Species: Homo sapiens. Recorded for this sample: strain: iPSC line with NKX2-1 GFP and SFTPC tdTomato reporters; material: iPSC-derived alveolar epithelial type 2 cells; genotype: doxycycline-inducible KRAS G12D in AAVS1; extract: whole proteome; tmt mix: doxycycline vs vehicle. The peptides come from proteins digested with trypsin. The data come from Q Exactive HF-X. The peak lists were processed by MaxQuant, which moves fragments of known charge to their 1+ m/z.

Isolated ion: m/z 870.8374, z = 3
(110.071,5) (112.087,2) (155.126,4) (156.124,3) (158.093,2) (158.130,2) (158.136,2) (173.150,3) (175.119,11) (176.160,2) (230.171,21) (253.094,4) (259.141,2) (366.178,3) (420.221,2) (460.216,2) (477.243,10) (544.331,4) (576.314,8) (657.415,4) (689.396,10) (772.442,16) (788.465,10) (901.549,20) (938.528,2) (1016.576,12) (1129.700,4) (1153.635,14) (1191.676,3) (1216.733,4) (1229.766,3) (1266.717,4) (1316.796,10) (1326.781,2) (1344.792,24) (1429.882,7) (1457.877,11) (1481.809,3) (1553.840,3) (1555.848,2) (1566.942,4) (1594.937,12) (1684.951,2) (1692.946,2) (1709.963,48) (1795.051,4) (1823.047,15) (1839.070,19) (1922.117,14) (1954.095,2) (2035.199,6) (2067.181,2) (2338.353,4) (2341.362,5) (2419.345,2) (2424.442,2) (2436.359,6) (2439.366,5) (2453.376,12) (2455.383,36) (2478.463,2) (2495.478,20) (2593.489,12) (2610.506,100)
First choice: DAK[+229.1629]LDK[+229.1629]SQIHDIVLVGGSTR - 99%
Modifications: a TMT 6/10/11-plex tag on K3 and a TMT 6/10/11-plex tag on K6
Molecular formula: C108[13C]8H198N30[15N]2O35
Calculated mass: 2609.4906 Da
Protein: Heat shock cognate 71 kDa protein (HSPA8, P11142)
Species: Homo sapiens
Observed mass: 2609.490 Da
Marked peaks:
(110.071,5)(immonium H) (112.087,2)(immonium R-NH3) (155.126,4)(unknown) (156.124,3)(unknown) (158.093,2)(y1-NH3) (158.130,2)(unknown) (158.136,2)(unknown) (173.150,3)(unknown) (175.119,11)(y1) (176.160,2)(unknown) (230.171,21)(cleaved tag) (253.094,4)(int. HD) (259.141,2)(y2-NH3) (366.178,3)(int. IHD) (420.221,2)(y4) (460.216,2)(y5-NH3) (477.243,10)(y5) (544.331,4)(b3) (576.314,8)(y6) (657.415,4)(b4) (689.396,10)(y7) (772.442,16)(b5) (788.465,10)(y8) (901.549,20)(y9) (938.528,2)(unknown) (1016.576,12)(y10) (1129.700,4)(b6) (1153.635,14)(y11) (1191.676,3)(unknown) (1216.733,4)(b7) (1229.766,3)(unknown) (1266.717,4)(y12) (1316.796,10)(a8) (1326.781,2)(b8-H2O) (1344.792,24)(b8) (1429.882,7)(a9) (1457.877,11)(b9) (1481.809,3)(y14) (1553.840,3)(unknown) (1555.848,2)(unknown) (1566.942,4)(a10) (1594.937,12)(b10) (1684.951,2)(unknown) (1692.946,2)(b11-NH3) (1709.963,48)(b11) (1795.051,4)(a12) (1823.047,15)(b12) (1839.070,19)(y15) (1922.117,14)(b13) (1954.095,2)(y16) (2035.199,6)(b14) (2067.181,2)(y17) (2338.353,4)(unknown) (2341.362,5)(unknown) (2419.345,2)(b19-NH3) (2424.442,2)(y18) (2436.359,6)(unknown) (2439.366,5)(unknown) (2453.376,12)(unknown) (2455.383,36)(unknown) (2478.463,2)(y19-NH3) (2495.478,20)(y19) (2593.489,12)(unknown) (2610.506,100)(prec)